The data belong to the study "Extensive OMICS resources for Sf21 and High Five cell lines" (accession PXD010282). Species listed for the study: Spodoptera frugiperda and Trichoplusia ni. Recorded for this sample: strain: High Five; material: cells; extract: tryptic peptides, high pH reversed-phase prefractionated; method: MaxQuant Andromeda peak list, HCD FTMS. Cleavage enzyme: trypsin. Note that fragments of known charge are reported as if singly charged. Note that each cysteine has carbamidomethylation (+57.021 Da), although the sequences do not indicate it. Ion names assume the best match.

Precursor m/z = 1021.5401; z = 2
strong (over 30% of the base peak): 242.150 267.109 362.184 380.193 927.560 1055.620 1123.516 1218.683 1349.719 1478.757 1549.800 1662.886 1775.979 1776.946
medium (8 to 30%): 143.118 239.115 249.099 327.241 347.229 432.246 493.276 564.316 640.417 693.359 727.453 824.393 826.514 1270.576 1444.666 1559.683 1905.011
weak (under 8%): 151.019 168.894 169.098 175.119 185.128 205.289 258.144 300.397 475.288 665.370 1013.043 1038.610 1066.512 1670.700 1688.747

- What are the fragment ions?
  175.119 (y1+); 640.417 (y6+); 727.453 (y7+); 826.514 (y8+); 927.560 (y9+); 1055.620 (y10+); 1218.683 (y11+); 1349.719 (y12+); 1478.757 (y13+); 1549.800 (y14+); 1662.886 (y15+); 1775.979 (y16+); 1905.011 (y17+); 267.109 (b2+); 380.193 (b3+); 493.276 (b4+); 564.316 (b5+); 693.359 (b6+); 824.393 (b7+); 1038.610 (y10-NH3+); 249.099 (b2-H2O+); 362.184 (b3-H2O+); 239.115 (a2+); 1013.043 (prec-NH3++); 169.098 (int PA); 185.128 (int LA)

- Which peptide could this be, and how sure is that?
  {"HELLAEMYQTVSPALIAR": "99%"}

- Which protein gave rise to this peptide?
  Cullin-associated NEDD8-dissociated protein 1 (LOC113496611, A0A7E5VTL8, Trichoplusia ni), residues 369 to 386.

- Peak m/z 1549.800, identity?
  That's y14+ at m/z 1549.800, in other words the last 14 residues (AEMYQTVSPALIAR), charge 1+.